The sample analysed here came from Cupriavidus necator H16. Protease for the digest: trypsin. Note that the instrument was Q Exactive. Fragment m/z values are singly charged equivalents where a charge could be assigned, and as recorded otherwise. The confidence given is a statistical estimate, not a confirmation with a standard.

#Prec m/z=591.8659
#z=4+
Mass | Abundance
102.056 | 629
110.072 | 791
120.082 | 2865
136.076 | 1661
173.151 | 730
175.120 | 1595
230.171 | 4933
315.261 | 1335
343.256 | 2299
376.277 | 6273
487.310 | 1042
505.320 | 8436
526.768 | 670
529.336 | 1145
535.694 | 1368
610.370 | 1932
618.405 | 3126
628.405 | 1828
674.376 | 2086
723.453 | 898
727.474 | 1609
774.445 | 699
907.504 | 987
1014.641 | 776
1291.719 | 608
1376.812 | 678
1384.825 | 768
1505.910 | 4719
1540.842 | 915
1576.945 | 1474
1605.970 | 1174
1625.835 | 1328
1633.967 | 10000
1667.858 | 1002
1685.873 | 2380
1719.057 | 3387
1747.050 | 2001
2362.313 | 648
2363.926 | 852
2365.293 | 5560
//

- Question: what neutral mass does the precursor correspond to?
  2363.434 Da, obtained as 4 × (m/z − 1.00728).

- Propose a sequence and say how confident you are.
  {"[TMT6plex]-IWVVPTRPVIDAGLIEK[TMT6plex]": 0.99}

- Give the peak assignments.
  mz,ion
1633.967,b13
505.320,y2
376.277,y1
230.171,whole tag
1505.910,b11
1719.057,y14-H2O
618.405,y3
343.256,b1
1747.050,b14
628.405,b3
727.474,b4
1576.945,b12
315.261,a1
1605.970,a13
529.336,b2
487.310,y2-H2O
102.056,immonium E

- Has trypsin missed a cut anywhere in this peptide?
  Missed cleavages: none.

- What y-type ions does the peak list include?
  y1, y2 and y3.

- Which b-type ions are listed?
  b1, b2, b3, b4, b11, b12, b13 and b14.

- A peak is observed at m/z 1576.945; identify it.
  The ion b12 accounts for m/z 1576.945: the first 12 residues (IWVVPTRPVIDA), charge 1+.